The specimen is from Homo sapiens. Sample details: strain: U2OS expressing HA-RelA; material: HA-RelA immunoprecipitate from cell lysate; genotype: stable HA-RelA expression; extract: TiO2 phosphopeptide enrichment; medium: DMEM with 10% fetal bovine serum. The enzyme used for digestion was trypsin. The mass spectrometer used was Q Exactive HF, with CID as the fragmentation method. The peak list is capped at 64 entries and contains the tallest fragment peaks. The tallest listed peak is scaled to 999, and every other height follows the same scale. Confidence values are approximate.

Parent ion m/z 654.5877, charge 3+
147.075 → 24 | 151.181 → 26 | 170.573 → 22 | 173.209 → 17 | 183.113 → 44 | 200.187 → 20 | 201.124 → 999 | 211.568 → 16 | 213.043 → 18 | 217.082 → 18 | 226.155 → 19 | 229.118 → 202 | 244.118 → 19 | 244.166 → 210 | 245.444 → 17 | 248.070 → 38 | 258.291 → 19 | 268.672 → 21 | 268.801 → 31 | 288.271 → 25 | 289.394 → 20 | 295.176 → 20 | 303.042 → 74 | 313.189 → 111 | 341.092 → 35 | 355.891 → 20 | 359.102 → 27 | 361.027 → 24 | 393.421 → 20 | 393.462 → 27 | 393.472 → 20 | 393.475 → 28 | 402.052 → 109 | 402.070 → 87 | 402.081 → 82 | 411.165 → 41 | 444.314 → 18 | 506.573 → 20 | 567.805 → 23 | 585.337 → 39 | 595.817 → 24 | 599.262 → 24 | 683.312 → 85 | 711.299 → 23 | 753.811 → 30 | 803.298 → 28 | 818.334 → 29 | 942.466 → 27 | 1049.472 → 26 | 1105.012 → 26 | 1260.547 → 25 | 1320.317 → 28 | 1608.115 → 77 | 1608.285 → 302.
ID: DLESC(cam)SDDDNQGSKS(ph)PK
Estimated confidence: strong
Other contenders: nothing close
Molecular formula: C72H117N22O38PS | Calculated mass: 1960.7357 Da | Precursor mass error: +2.8 ppm | Matched intensity: 54% | Bonds covered: 4 of 16 | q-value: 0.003 | From protein: G patch domain-containing protein 4 (GPATCH4, Q5T3I0)
Ions assigned: 201.12 = a2; 217.08 = int. ES; 226.16 = y2-18; 229.12 = b2; 244.17 = y2; 248.07 = int. SC(cam); 313.19 = y3-98; 411.17 = y3; 585.34 = y6-98; 683.31 = y6; 753.81 = y14-98^2+; 818.33 = y15-98^2+; 942.47 = y9-98